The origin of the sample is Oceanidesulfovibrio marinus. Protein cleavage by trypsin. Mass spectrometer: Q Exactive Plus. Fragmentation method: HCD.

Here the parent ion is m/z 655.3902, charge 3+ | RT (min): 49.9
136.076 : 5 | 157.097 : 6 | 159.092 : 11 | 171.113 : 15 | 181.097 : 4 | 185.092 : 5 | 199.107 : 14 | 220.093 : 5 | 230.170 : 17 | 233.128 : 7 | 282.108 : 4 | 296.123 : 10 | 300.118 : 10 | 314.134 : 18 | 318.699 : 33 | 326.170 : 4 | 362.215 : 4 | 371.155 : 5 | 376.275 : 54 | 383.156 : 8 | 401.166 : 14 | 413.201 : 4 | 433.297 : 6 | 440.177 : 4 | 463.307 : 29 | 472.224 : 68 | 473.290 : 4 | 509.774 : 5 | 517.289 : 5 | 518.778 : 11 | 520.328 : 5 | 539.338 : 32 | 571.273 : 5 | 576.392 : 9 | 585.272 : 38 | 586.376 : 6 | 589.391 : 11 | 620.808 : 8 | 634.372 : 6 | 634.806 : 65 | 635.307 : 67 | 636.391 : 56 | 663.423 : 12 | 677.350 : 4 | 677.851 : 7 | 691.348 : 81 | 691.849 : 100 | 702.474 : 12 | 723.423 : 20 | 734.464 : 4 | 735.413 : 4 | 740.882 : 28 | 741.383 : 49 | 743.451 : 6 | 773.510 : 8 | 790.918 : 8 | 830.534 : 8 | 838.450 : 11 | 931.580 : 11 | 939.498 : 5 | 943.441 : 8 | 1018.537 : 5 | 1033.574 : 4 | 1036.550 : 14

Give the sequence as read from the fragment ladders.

The neutral mass of the precursor (m/z 655.3902, 3+) is 1963.149 Da.

Start at 19.018 (water plus a proton) and follow the y series from the C-terminus:
y1 376.275: +357.257 = K(+229.16)
y2 463.307: +87.032 = S
y3 576.392: +113.085 = L/I
y4 663.423: +87.031 = S
y5 734.464: +71.041 = A
y ion 1033.574: +299.110 = a stretch of undetermined residues
The last y ion falls 930.58 short of MH+, which corresponds to a stretch of undetermined residues

b ions in order from the N-terminus, measured from a proton (1.007):
b ion 589.391: +588.384 = a stretch of undetermined residues
b ion 702.474: +113.083 = L/I
b ion 773.510: +71.036 = A
b ion 830.534: +57.024 = G
b ion 931.580: +101.046 = T

The steps fix <588.384>LAGT<299.110>ASLSK[TMT6plex], where a mass stands for residues that they leave open. L = Leu or Ile.

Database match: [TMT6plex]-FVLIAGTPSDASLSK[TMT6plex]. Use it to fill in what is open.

588.384 = [TMT6plex]-FVL (calculated 588.384)
299.110 = PSD (calculated 299.112)
Total: 1963.140 Da calculated, 1963.149 Da from the precursor.

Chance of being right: 99%
Fragment assignments: 230.17 [tag ion]; 376.28 [y1]; 463.31 [y2]; 517.29 [y8²⁺]; 576.39 [y3]; 589.39 [b3]; 663.42 [y4]; 702.47 [b4]; 734.46 [y5]; 773.51 [b5]; 830.53 [b6]; 931.58 [b7]; 1033.57 [y8]